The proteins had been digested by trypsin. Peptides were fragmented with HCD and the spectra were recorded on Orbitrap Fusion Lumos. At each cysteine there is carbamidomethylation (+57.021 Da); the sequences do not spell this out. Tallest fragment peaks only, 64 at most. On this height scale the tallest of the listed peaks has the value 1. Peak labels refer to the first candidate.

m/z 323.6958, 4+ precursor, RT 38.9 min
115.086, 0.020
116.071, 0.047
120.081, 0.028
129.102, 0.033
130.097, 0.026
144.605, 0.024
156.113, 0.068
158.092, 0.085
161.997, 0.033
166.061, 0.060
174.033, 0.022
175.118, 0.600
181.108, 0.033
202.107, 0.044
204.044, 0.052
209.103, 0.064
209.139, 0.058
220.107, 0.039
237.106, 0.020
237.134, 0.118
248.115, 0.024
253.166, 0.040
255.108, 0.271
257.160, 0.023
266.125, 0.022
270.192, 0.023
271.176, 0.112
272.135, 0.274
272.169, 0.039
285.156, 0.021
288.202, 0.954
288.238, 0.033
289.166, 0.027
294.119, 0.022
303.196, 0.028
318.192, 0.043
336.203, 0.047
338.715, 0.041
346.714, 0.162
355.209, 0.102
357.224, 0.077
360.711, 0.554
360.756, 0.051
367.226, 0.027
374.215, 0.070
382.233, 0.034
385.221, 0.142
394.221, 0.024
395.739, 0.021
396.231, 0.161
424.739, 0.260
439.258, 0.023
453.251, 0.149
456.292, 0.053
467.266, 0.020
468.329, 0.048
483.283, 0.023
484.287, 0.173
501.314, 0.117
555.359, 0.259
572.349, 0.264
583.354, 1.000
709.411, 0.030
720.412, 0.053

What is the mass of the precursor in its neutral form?
1290.754 Da, i.e. (m/z − 1.00728) × 4.

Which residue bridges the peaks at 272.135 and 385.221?
The spacing of 113.086 matches leucine or isoleucine (L/I), whose residue mass is 113.084.

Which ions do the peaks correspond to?
- y2²⁺, 144.605
- y1-NH3, 158.092
- y1, 175.118
- internal HA-CO, 181.108
- internal HA, 209.103
- internal VH-CO, 209.139
- internal VH, 237.134
- b2-NH3, 255.108
- internal HAG, 266.125
- y2-H2O, 270.192
- y2-NH3, 271.176
- b2, 272.135
- internal AGGV, 285.156
- y2, 288.202
- internal VVH, 336.203
- y7²⁺, 355.209
- a3, 357.224
- b6²⁺, 360.711
- b3, 385.221
- b7²⁺, 396.231
- b8²⁺, 424.739
- b9²⁺, 453.251
- a4, 456.292
- b4-NH3, 467.266
- internal RIVV, 468.329
- b4, 484.287
- y5, 501.314
- a5, 555.359
- y6, 572.349
- b5, 583.354
- y7, 709.411
- b6, 720.412

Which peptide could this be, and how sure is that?
  DRIVVHAGGVIR | high

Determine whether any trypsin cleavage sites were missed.
Missed cleavage count: 1; located after R2.

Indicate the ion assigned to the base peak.
m/z 583.354 is identified as b5, representing the first 5 residues (DRIVV), charge 1+.

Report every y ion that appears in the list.
y1, y2, y5, y6 and y7.

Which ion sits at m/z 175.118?
m/z 175.118 is assigned as y1, that is, the last residue (R), charge 1+.